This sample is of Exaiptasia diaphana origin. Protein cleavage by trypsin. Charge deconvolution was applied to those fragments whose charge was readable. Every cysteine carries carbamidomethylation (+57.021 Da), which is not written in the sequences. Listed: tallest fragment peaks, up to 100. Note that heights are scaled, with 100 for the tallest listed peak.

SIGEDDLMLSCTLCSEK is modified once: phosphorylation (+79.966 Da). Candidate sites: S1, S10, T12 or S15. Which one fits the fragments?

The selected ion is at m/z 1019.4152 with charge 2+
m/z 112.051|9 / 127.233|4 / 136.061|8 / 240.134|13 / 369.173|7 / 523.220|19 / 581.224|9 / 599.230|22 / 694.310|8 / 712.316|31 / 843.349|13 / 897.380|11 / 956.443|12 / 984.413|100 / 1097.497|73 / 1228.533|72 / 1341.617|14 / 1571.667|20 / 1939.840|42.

Modified at S1: S[+79.9663]IGEDDLMLSCTLCSEK. There is a fit between y8 at 984.413, y9 at 1097.497 and y10 at 1228.533 and S1, and none between y8 at 984.413, y9 at 1097.497 and y10 at 1228.533 and S10. A modification at S1 accounts for y8 at 984.413, y9 at 1097.497 and y10 at 1228.533, whereas one at T12 does not. ion(s): y8 at 984.413, y9 at 1097.497 and y10 at 1228.533 | fits: S1 | does not fit: S15.

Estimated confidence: confident, 99%
Peak annotations: b3-H3PO4 at 240.134, b4-H3PO4 at 369.173, y4 at 523.220, b6-H3PO4 at 599.230, b7-H3PO4 at 712.316, b8-H3PO4 at 843.349, y7 at 897.380, b9-H3PO4 at 956.443, y8 at 984.413, y9 at 1097.497, y10 at 1228.533, y11 at 1341.617, y13 at 1571.667